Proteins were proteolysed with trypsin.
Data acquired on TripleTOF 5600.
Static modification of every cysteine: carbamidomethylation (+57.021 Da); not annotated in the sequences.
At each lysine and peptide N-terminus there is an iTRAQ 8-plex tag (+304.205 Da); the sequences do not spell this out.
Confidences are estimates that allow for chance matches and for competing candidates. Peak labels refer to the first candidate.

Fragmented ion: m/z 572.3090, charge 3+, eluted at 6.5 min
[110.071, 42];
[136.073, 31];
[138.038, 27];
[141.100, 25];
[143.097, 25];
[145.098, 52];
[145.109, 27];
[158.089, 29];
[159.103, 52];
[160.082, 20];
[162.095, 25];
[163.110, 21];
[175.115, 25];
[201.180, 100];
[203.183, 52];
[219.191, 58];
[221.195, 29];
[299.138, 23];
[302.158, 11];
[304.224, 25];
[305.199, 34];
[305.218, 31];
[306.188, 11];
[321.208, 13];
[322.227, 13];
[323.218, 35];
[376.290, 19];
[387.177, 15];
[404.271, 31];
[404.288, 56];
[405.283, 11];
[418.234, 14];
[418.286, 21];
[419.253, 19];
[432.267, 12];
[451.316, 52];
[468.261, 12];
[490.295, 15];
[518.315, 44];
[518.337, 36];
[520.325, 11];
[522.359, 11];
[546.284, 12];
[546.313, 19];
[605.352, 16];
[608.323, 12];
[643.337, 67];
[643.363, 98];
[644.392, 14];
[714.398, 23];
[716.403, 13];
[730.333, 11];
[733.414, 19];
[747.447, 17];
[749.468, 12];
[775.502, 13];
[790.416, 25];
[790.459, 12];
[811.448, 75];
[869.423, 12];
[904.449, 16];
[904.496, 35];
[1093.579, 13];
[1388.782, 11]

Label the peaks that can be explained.
432.267,y4
546.313,y5
643.363,y6
714.398,y7
811.448,y8
404.288,b1
518.315,b2
605.352,b3
733.414,b4
790.459,b5
904.496,b6
716.403,b4-17
376.290,a1
299.138,internal PNS
305.218,whole tag

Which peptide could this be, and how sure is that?
VNSQGNPAPNSLGR
Est. probability: 99%
Other candidates: none